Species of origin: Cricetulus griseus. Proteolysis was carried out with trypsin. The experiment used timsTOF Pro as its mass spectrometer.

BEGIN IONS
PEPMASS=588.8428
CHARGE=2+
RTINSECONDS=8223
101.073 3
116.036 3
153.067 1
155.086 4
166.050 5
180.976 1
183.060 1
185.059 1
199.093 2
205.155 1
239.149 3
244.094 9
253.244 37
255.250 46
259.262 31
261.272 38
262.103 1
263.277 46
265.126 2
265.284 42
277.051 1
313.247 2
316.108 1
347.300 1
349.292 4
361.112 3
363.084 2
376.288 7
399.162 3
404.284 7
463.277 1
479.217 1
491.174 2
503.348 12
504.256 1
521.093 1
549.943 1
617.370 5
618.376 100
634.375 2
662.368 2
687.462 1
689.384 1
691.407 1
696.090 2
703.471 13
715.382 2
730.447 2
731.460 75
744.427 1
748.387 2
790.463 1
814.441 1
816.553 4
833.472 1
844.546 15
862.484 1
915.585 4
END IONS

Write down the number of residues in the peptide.
Its length is 8 residues.

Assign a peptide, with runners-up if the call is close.
[+304.2071]-VVDLLAQD
Confidence: good

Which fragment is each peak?
y2 +QD (262.103), b1 +[+304.2071]-V (404.284), b2 +V (503.348), b3 +D (618.376), b4 +L (731.460), b5 +L (844.546), b6 +A (915.585), y1-H2O (116.036), y2-H2O (244.094), y3-NH3 (316.108), a1 (376.288), a4 (703.471), a5 (816.553)

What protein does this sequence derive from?
Adenylosuccinate synthetase isozyme 2 (ADSS, V5QSN9), residues 46 to 53.